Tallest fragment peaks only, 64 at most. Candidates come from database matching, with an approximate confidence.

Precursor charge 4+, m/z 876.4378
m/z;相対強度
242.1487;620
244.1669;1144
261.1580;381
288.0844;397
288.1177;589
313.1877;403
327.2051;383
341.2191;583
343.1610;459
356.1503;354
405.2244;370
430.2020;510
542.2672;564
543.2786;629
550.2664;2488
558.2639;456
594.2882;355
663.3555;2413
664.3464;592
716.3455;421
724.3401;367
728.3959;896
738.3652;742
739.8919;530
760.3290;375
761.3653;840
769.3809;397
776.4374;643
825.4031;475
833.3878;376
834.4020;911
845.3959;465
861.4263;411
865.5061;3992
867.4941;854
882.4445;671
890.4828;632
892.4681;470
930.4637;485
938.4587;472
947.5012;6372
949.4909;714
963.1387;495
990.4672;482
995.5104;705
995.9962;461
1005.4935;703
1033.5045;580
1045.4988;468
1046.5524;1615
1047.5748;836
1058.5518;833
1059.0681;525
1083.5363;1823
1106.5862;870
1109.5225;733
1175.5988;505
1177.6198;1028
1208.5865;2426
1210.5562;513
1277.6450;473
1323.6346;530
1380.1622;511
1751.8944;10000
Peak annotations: 550.2664 is y5, 663.3555 is y6, 776.4374 is y7, 890.4828 is y8, 947.5012 is y9, 1046.5524 is y10, 1175.5988 is y11, 728.3959 is b7, 1083.5363 is b10, 542.2672 is b10++, 1277.6450 is b25++, 930.4637 is y9-NH3, 716.3455 is y14-NH3++, 288.0844 is internal N(deam)GD, 313.1877 is internal SKP, 341.2191 is internal NII
Interpretation: NSKPVTTPEEIAQVATISAN(deam)GDTEVGNIISNAMK isolated at M+2 - moderate; or NSKPVTTPEEIAQ(deam)VATISANGDTEVGNIISNAMK isolated at M+2 - very weak
Organism: Danio rerio
Neutral mass: 3501.722 Da (M+2 peak)

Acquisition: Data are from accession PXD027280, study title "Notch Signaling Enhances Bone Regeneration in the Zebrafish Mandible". Source species: Danio rerio. Experimental condition: material: regenerating mandible tissue. The sample was digested using trypsin. The instrument used was Q Exactive HF. Where isotope peaks gave a fragment's charge, it was converted to its singly charged m/z.